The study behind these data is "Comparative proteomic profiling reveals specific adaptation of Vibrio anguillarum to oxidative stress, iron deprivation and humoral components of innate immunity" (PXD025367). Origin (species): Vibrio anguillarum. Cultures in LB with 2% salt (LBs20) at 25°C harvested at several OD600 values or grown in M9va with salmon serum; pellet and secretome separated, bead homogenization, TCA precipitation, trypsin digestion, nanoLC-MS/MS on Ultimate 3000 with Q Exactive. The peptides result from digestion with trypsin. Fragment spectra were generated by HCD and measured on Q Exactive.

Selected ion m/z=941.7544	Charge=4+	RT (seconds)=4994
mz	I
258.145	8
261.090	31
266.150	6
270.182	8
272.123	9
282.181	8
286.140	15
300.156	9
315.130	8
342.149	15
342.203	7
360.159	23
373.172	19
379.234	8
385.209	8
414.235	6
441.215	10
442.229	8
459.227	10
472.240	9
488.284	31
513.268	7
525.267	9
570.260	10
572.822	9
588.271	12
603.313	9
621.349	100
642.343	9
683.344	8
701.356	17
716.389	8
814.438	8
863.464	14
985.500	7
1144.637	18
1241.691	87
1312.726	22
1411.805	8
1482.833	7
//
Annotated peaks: 488.284 = y4 | 603.313 = y5 +D | 716.389 = y6 +I | 863.464 = y7 +F | 1144.637 = y10 +PAL | 572.822 = y10^2+ | 1241.691 = y11 +P | 621.349 = y11^2+ | 1312.726 = y12 +A | 1411.805 = y13 +V | 1482.833 = y14 +A | 261.090 = b2 +EM | 360.159 = b3 +V | 459.227 = b4 +V | 588.271 = b5 +E | 701.356 = b6 +L | 814.438 = b7 +L | 985.500 = b9 +NG | 342.149 = b3-18 | 441.215 = b4-18 | 570.260 = b5-18 | 683.344 = b6-18 | 258.145 = internal-GVT | 266.150 = internal-APP | 270.182 = internal-VAV | 272.123 = internal-GVD | 282.181 = internal-PAL | 286.140 = internal-EGV | 300.156 = internal-LEG | 315.130 = internal-NAE | 342.203 = internal-VEL | 373.172 = internal-TGVD | 379.234 = internal-PPAL | 385.209 = internal-VDVA
Shortlist:
1. EMVVELLNGLNAELEGVTGVDVAVAPPALFIDLAER, probable
Elemental formula: C168H275N41O54S
Precursor mass error: +3.5 ppm
Share of listed intensity explained: 92%
Cleavages seen: 16 of 35
Organism: Vibrio anguillarum
Measured neutral mass: 3762.988 Da